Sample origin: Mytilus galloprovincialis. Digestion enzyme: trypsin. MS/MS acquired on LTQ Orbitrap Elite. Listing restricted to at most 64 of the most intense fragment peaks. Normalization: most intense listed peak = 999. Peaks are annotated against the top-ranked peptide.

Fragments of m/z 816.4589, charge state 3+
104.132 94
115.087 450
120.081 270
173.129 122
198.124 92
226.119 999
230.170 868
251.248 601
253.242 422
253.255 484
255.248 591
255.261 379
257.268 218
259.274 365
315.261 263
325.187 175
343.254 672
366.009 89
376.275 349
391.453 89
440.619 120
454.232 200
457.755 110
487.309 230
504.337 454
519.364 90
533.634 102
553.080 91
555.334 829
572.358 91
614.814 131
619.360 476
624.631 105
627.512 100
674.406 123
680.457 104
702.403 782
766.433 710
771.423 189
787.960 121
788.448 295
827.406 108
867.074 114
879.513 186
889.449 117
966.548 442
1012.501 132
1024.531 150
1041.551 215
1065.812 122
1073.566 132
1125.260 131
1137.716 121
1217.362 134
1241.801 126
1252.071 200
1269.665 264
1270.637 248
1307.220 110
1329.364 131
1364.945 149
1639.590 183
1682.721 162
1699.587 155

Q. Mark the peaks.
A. {"120.081": "F immonium", "230.170": "tag ion", "315.261": "a1", "325.187": "PQV internal", "343.254": "b1", "376.275": "y1", "454.232": "PQVE internal", "487.309": "y2-NH3", "504.337": "y2", "555.334": "b3", "619.360": "y3", "674.406": "a4", "702.403": "b4", "766.433": "y4", "879.513": "y5", "966.548": "y6", "1024.531": "b7-NH3", "1041.551": "b7", "1269.665": "b9"}

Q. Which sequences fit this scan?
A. [+229.1629]-LPDFNPQVELVSLFDQK[+229.1629]
Probability correct: 0.99

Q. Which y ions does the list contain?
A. y1, y2, y3, y4, y5 and y6.

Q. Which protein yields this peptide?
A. C2 domain-containing protein (MGAL_10B067015, A0A8B6FZ76), residues 1308 to 1324.

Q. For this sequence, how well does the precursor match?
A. m/z calculated: 816.4577. Resulting error: +1.4 ppm.

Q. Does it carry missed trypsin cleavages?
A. The peptide contains none.